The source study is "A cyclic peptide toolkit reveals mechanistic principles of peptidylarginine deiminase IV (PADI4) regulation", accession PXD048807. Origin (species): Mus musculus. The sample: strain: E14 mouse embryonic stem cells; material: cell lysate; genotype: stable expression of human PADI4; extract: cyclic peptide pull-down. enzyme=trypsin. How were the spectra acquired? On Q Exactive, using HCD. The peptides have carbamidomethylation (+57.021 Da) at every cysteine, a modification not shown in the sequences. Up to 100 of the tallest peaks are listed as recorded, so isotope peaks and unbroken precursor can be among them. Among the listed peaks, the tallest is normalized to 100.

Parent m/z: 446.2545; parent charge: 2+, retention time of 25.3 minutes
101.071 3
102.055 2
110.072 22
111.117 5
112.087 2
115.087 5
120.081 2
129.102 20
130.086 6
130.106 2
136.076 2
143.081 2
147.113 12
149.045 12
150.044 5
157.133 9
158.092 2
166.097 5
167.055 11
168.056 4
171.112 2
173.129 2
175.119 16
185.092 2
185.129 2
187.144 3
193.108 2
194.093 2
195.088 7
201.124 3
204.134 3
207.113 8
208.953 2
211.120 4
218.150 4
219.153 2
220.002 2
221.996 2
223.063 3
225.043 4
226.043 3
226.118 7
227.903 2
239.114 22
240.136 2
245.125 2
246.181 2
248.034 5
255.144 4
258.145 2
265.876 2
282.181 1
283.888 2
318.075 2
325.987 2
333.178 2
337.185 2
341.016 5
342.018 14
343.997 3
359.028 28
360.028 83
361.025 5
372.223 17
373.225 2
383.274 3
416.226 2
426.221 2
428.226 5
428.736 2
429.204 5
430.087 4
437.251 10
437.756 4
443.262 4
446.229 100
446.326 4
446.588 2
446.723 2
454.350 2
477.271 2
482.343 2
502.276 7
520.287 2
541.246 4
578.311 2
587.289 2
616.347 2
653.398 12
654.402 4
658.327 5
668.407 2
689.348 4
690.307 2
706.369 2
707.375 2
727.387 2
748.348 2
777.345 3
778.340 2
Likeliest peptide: HTPIAPQK
Assignment confidence: 0.99
Monoisotopic mass: 890.4974 Da
Error: -3.3 ppm
Backbone bonds with an ion: 4 of 7
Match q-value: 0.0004
From protein: Midasin (Mdn1, A2ANY6)
Location: 2972-2979
Explained peaks:
imm(Q)	101.071
imm(H)	110.072
y1-H2O+	129.102
y1-NH3+	130.086
y1-H2O+ isotope	130.106
y1+	147.113
a2+	211.120
b2+	239.114
y2-NH3+	258.145
int PIA	282.181
y3+	372.223
y3+ isotope	373.225
precursor-H2O++	437.251
precursor-H2O++ isotope	437.756
y4+	443.262
b5-H2O+	502.276
b5+	520.287
y6+	653.398
y6+ isotope	654.402
b7-H2O+	727.387